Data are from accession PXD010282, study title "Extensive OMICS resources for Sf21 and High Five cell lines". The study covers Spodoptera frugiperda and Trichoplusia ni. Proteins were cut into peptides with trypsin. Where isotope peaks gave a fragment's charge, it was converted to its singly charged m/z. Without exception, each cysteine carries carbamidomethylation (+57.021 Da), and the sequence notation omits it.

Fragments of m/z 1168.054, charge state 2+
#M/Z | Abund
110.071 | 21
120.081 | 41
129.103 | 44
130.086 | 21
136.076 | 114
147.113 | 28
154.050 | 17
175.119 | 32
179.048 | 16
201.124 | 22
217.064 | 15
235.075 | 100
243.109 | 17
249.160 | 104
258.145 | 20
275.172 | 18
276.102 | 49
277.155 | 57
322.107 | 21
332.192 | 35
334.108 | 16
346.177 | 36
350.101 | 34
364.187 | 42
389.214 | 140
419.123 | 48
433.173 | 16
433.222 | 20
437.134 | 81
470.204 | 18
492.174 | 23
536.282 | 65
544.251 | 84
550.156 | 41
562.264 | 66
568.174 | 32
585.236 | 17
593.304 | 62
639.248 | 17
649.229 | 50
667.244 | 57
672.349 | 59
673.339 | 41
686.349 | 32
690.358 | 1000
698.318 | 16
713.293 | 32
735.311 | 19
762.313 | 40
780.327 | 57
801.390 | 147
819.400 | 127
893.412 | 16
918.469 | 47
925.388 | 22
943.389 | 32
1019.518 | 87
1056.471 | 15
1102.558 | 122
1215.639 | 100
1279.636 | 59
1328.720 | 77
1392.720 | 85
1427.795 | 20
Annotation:
120.081,immonium F
129.103,y1-H2O+
130.086,y1-NH3+
136.076,immonium Y
147.113,y1+
201.124,internal IS
217.064,internal SM[Oxidation]-H2O
235.075,internal SM[Oxidation]
243.109,internal GGQ
249.160,a2+
258.145,y2-NH3+
275.172,y2+
277.155,b2+
322.107,internal SM[Oxidation]S
332.192,y3+
334.108,internal SDM
346.177,b3-H2O+
350.101,internal M[Oxidation]SD
364.187,b3+
389.214,y4+
433.173,internal SDMV
437.134,internal SM[Oxidation]SD
536.282,y5+
544.251,internal PGFGGQ
593.304,y6+
690.358,y7+
780.327,b7-CH4SO+
801.390,y8-H2O+
819.400,y8+
918.469,y9+
925.388,b8-H2O+
943.389,b8+
1019.518,y10+
1056.471,b9+
1102.558,y11-CH4SO+
1215.639,y12-CH4SO+
1279.636,y12+
1328.720,y13-CH4SO+
1392.720,y13+
1427.795,y14-CH4SO+
Matches:
- YISM[Oxidation]SDMVLIM[Oxidation]TVEPGFGGQK (60%)
- YISMSDM[Oxidation]VLIM[Oxidation]TVEPGFGGQK (40%)